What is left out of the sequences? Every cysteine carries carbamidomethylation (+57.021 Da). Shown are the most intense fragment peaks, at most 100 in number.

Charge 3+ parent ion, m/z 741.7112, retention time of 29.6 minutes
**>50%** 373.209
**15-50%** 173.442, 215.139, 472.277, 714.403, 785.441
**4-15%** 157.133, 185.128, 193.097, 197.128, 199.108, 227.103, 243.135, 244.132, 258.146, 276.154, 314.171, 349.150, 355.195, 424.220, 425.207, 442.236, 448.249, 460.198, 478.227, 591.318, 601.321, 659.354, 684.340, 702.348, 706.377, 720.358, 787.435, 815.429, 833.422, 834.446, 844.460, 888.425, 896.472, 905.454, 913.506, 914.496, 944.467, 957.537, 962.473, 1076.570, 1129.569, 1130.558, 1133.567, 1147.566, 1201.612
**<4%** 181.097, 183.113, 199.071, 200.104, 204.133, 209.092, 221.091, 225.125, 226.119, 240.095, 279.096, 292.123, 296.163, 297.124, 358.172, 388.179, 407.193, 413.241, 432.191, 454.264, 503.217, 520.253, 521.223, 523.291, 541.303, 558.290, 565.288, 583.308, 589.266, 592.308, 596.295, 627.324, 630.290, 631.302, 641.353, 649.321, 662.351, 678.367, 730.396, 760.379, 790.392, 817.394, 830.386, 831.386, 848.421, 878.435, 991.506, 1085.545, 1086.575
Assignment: EIYDKAIEQGYQALEVPEK
Confidence in the match: secure, 99%
Precursor error: +0.5 ppm; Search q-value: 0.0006; Stretches of unproven order: E1-I2, Y3-D4, I7-G10, E18-K19
Explained peaks: internal AI-CO (157.13), internal AI (185.13), internal GY-CO (193.10), internal VP (197.13), internal PE-CO (199.11), internal QA (200.10), internal PE-H2O (209.09), a2 (215.14), internal GY (221.09), b2-H2O (225.13), internal PE (227.10), b2 (243.14), internal DK (244.13), y2-H2O (258.15), y2 (276.15), internal YD (279.10), internal AIE-H2O (296.16), internal AIE (314.17), internal QGY (349.15), y3-H2O (355.20), y3 (373.21), internal YDK (407.19), internal ALEV (413.24), y8-H2O^2 (448.25), y4-H2O (454.26), y4 (472.28), internal YDKA (478.23), b4-H2O (503.22), b4 (521.22), y10-H2O^2 (558.29), y5-H2O (583.31), y5 (601.32), b5 (649.32), b6-H2O (702.35), y6 (714.40), b6 (720.36), y7 (785.44), b7-H2O (815.43), y8-NH3 (896.47), y8 (913.51), b8-H2O (944.47), y9 (1076.57), b10 (1147.57)

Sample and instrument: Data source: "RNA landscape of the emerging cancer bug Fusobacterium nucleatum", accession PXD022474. The biological material was derived from Fusobacterium nucleatum subsp. nucleatum ATCC 23726. Sample conditions: strain: ATCC 23726. Digest: trypsin. The instrument was Orbitrap Fusion, and the fragmentation method was HCD.